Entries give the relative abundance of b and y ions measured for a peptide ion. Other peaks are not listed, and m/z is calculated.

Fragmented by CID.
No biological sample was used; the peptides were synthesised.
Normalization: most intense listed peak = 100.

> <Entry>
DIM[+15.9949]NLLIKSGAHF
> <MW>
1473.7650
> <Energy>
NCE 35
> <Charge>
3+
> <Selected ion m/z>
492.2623
mz | norm. int. | Annotation
166.086 | 2 | y1
229.118 | 10 | b2
323.669 | 7 | y6++
376.154 | 2 | b3
380.211 | 7 | y7++
431.204 | 4 | y4
436.753 | 7 | y8++
518.236 | 6 | y5
550.317 | 21 | y10++
551.302 | 15 | b10++
603.281 | 2 | b5
623.834 | 100 | y11++
646.331 | 2 | y6
655.350 | 7 | b12++
716.365 | 2 | b6
759.415 | 2 | y7
829.449 | 2 | b7
872.499 | 1 | y8

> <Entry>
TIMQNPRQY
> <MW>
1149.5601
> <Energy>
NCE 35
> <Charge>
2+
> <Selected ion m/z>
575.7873
mz | norm. int. | Annotation
182.081 | 1 | y1
215.139 | 16 | b2
310.140 | 4 | y2
346.180 | 6 | b3
403.201 | 2 | y6++
466.241 | 4 | y3
468.721 | 100 | y7++
474.238 | 8 | b4
485.250 | 21 | b8++
525.263 | 3 | y8++
563.294 | 42 | y4
588.281 | 10 | b5
677.337 | 39 | y5
685.334 | 1 | b6
805.395 | 24 | y6
841.435 | 11 | b7
936.436 | 48 | y7
969.493 | 2 | b8

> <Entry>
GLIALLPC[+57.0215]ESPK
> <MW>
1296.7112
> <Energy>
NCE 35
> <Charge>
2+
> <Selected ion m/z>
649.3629
mz | norm. int. | Annotation
244.166 | 2 | y2
284.197 | 5 | b3
331.198 | 4 | y3
355.234 | 14 | b4
468.318 | 32 | b5
507.768 | 2 | y9++
564.310 | 10 | y10++
581.402 | 65 | b6
620.271 | 1 | y5
717.324 | 100 | y6
830.408 | 45 | y7
943.492 | 15 | y8
967.528 | 5 | b9
1014.529 | 11 | y9
1054.560 | 4 | b10

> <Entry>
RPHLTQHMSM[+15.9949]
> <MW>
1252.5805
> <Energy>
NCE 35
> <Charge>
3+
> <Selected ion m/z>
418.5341
mz | norm. int. | Annotation
166.053 | 15 | y1
196.114 | 2 | b3++
253.085 | 22 | y2
254.161 | 100 | b2
303.180 | 6 | b5++
325.125 | 2 | y5++
367.209 | 3 | b6++
375.649 | 6 | y6++
384.126 | 9 | y3
391.220 | 75 | b3
432.191 | 11 | y7++
435.738 | 38 | b7++
500.721 | 96 | y8++
501.259 | 82 | b8++
504.304 | 3 | b4
521.185 | 5 | y4
544.775 | 35 | b9++
649.243 | 3 | y5
733.410 | 4 | b6
750.291 | 12 | y6
863.375 | 3 | y7
870.469 | 1 | b7

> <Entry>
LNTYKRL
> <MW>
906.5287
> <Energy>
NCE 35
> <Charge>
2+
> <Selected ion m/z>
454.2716
mz | norm. int. | Annotation
228.134 | 14 | b2
288.203 | 8 | y2
329.182 | 6 | b3
340.708 | 22 | y5++
388.724 | 27 | b6++
397.730 | 100 | y6++
416.298 | 13 | y3
579.361 | 24 | y4
680.409 | 44 | y5
776.441 | 2 | b6
794.452 | 5 | y6

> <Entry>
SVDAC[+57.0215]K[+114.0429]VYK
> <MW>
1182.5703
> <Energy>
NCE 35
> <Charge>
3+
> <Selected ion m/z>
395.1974
mz | norm. int. | Annotation
147.113 | 1 | y1
187.108 | 9 | b2
310.176 | 4 | y2
326.195 | 1 | y4++
406.210 | 3 | y5++
409.245 | 2 | y3
441.729 | 3 | y6++
499.242 | 100 | y7++
548.776 | 2 | y8++
651.382 | 1 | y4

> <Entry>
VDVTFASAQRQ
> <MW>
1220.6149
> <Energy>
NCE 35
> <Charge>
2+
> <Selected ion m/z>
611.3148
mz | norm. int. | Annotation
215.103 | 3 | b2
303.178 | 25 | y2
314.171 | 8 | b3
330.675 | 3 | y6++
404.209 | 2 | y7++
415.219 | 18 | b4
431.236 | 41 | y3
454.733 | 4 | y8++
502.273 | 44 | y4
504.267 | 21 | y9++
538.280 | 35 | b10++
562.287 | 33 | b5
589.305 | 79 | y5
633.324 | 31 | b6
660.342 | 100 | y6
720.356 | 10 | b7
791.393 | 19 | b8
807.411 | 54 | y7
908.458 | 41 | y8
919.452 | 20 | b9
1007.527 | 7 | y9
1075.553 | 56 | b10

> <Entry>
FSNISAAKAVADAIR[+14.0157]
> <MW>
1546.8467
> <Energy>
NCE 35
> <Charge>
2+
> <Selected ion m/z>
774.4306
mz | norm. int. | Annotation
235.108 | 1 | b2
302.219 | 4 | y2
349.151 | 14 | b3
373.256 | 43 | y3
410.222 | 1 | b8++
429.264 | 3 | y8++
445.740 | 2 | b9++
462.235 | 7 | b4
464.782 | 4 | y9++
488.283 | 16 | y4
495.274 | 1 | b10++
500.301 | 3 | y10++
530.793 | 5 | b11++
543.817 | 17 | y11++
549.267 | 4 | b5
559.320 | 34 | y5
588.306 | 8 | b12++
600.359 | 13 | y12++
620.304 | 9 | b6
657.380 | 29 | y13++
658.388 | 45 | y6
680.367 | 5 | b14++
691.341 | 16 | b7
700.896 | 17 | y14++
729.425 | 100 | y7
819.436 | 6 | b8
857.520 | 57 | y8
890.473 | 17 | b9
928.557 | 65 | y9
989.541 | 19 | b10
999.595 | 40 | y10
1060.579 | 7 | b11
1086.627 | 87 | y11
1175.605 | 30 | b12
1199.711 | 7 | y12
1246.643 | 6 | b13
1313.754 | 3 | y13
1359.727 | 8 | b14
1400.786 | 5 | y14

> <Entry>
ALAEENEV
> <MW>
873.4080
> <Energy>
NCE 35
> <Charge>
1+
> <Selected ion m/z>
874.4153
mz | norm. int. | Annotation
361.172 | 2 | y3
385.208 | 3 | b4
490.214 | 4 | y4
514.251 | 10 | b5
619.257 | 8 | y5
628.294 | 13 | b6
690.294 | 7 | y6
757.336 | 100 | b7
803.378 | 2 | y7

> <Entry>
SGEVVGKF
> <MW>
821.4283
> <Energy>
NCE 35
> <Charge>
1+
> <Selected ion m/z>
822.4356
mz | norm. int. | Annotation
274.103 | 24 | b3
294.181 | 18 | y2
351.203 | 51 | y3
373.172 | 72 | b4
450.271 | 45 | y4
472.240 | 100 | b5
529.262 | 38 | b6
549.340 | 33 | y5
657.357 | 65 | b7
678.382 | 8 | y6
735.404 | 1 | y7

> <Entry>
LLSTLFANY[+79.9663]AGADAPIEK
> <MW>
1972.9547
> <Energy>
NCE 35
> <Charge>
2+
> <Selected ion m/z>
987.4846
mz | norm. int. | Annotation
389.239 | 2 | y3
415.255 | 6 | b4
486.292 | 67 | y4
528.339 | 11 | b5
557.329 | 40 | y5
557.744 | 7 | y10++
650.284 | 2 | y12++
672.356 | 44 | y6
675.408 | 10 | b6
723.819 | 6 | y13++
743.393 | 26 | y7
746.445 | 10 | b7
780.361 | 5 | y14++
800.415 | 63 | y8
830.885 | 14 | y15++
860.488 | 11 | b8
871.452 | 68 | y9
874.401 | 22 | y16++
930.943 | 14 | y17++
1103.517 | 24 | b9
1114.482 | 35 | y10
1174.554 | 23 | b10
1228.525 | 66 | y11
1231.576 | 13 | b11
1299.562 | 100 | y12
1302.613 | 17 | b12
1417.640 | 34 | b13
1446.630 | 83 | y13
1488.677 | 50 | b14
1559.714 | 8 | y14
1585.730 | 2 | b15
1660.762 | 2 | y15
1698.814 | 10 | b16
1747.794 | 2 | y16
1827.856 | 7 | b17

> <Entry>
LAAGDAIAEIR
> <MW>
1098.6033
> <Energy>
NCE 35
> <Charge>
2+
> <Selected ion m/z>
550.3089
mz | norm. int. | Annotation
175.119 | 6 | y1
185.128 | 23 | b2
256.166 | 12 | b3
288.203 | 26 | y2
313.187 | 5 | b4
417.246 | 30 | y3
428.214 | 28 | b5
458.248 | 35 | y9++
488.283 | 100 | y4
493.767 | 13 | y10++
499.251 | 30 | b6
601.367 | 53 | y5
612.335 | 39 | b7
672.404 | 37 | y6
683.372 | 13 | b8
787.431 | 21 | y7
812.415 | 14 | b9
844.452 | 40 | y8
915.489 | 86 | y9
925.499 | 7 | b10
986.527 | 7 | y10

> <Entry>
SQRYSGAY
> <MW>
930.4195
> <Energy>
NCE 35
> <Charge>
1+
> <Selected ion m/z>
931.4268
mz | norm. int. | Annotation
372.199 | 61 | b3
535.262 | 25 | b4
560.235 | 11 | y5
622.294 | 21 | b5
679.316 | 29 | b6
716.336 | 57 | y6
750.353 | 100 | b7
844.395 | 11 | y7